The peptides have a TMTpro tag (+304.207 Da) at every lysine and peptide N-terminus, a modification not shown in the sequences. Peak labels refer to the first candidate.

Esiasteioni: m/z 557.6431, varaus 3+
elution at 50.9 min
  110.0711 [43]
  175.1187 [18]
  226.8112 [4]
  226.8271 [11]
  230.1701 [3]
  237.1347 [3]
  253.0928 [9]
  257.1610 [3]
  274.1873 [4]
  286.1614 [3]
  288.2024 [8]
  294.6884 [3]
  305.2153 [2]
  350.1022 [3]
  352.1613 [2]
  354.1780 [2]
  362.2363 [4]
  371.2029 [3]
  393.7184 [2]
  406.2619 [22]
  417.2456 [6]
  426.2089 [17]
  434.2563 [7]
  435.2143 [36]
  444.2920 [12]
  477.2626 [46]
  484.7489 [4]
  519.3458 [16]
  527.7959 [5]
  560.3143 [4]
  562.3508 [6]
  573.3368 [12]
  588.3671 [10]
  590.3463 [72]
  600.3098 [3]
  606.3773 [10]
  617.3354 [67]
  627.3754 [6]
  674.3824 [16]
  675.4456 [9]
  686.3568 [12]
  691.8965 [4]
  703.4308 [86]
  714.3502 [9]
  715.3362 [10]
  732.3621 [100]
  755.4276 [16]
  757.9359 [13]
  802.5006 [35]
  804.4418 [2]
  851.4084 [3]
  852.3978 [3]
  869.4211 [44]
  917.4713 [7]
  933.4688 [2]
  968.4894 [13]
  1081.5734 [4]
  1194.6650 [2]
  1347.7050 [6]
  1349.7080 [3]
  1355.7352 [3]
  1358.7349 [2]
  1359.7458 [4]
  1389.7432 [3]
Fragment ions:
175.1187  y1 +R
274.1873  y2 +V
560.3143  y5 +TAN
617.3354  y6 +G
732.3621  y7 +N(deam)
869.4211  y8 +H
435.2143  y8 2+
968.4894  y9 +V
484.7489  y9 2+
1081.5734  y10 +L
1194.6650  y11 +L
362.2363  b1 +G
477.2626  b2 +D
590.3463  b3 +L
703.4308  b4 +L
802.5006  b5 +V
527.7959  b7 2+ +HN(deam)
257.1610  y2-NH3
371.2029  y3-NH3
600.3098  y6-NH3
714.3502  y7-H2O
715.3362  y7-NH3
851.4084  y8-H2O
852.3978  y8-NH3
426.2089  y8-H2O 2+
562.3508  a3
237.1347  int VH
253.0928  int HN(deam)
352.1613  int VHN(deam)
110.0711  H immonium
305.2153  cleaved tag
Proposed sequence: GDLLVHN(deam)GTANVR (secure, 99%)
Mods: deamidation on N7
Molecular formula: C65[13C]7H120N20[15N]2O23
Theoretical neutral mass: 1669.9072 Da
Precursor mass error: +0.1 ppm
Share of listed intensity explained: 73%
Bonds covered: 10 of 12
From protein: Cell wall surface anchor family protein (Bd3182, Q6MIH5)
Residues: 462-474
Organism: Bdellovibrio bacteriovorus

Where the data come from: Enzymatic digestion was performed using trypsin. The spectra were recorded on Orbitrap Fusion Lumos.